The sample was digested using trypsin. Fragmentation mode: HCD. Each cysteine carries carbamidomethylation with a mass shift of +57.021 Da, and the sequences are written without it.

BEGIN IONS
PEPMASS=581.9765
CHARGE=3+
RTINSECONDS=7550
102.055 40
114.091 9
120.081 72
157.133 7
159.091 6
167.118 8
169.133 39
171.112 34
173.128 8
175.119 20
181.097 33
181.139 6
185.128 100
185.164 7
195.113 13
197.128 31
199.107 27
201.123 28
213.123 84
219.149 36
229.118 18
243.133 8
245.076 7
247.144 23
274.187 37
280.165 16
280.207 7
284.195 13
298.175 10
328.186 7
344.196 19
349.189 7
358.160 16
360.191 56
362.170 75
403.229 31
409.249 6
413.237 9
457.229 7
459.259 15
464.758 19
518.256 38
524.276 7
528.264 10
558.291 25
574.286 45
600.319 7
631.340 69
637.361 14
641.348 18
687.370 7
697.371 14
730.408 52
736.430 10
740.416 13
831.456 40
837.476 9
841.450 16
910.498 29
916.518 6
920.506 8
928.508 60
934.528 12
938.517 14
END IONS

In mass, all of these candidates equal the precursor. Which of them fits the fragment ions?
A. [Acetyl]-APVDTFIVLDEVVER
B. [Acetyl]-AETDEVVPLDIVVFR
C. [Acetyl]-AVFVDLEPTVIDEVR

Option C. The number of matched b and y ions is 3 for A, 1 for B and 14 for C.

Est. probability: 99%
Fragment matches:
m/z 102.06: immonium E
m/z 120.08: immonium F
m/z 171.11: int(PT-CO)
m/z 173.13: int(TV-CO)
m/z 175.12: y1
m/z 181.10: int(PT-H2O)
m/z 185.13: a2
m/z 195.11: b2-H2O
m/z 199.11: int(PT)
m/z 201.12: int(TV)
m/z 213.12: b2
m/z 219.15: int(VF-CO)
m/z 229.12: int(DL)
m/z 243.13: int(LE)
m/z 245.08: int(DE)
m/z 247.14: int(VF)
m/z 274.19: y2
m/z 280.17: int(PTV-H2O)
m/z 298.18: int(PTV)
m/z 328.19: int(VDL)
m/z 358.16: int(DLE)
m/z 360.19: b3
m/z 362.17: int(FVD)
m/z 403.23: y3
m/z 457.23: int(VDLE)
m/z 459.26: b4
m/z 464.76: y8²⁺
m/z 518.26: y4
m/z 574.29: b5
m/z 631.34: y5
m/z 687.37: b6
m/z 730.41: y6
m/z 831.46: y7
m/z 910.50: y8-H2O
m/z 928.51: y8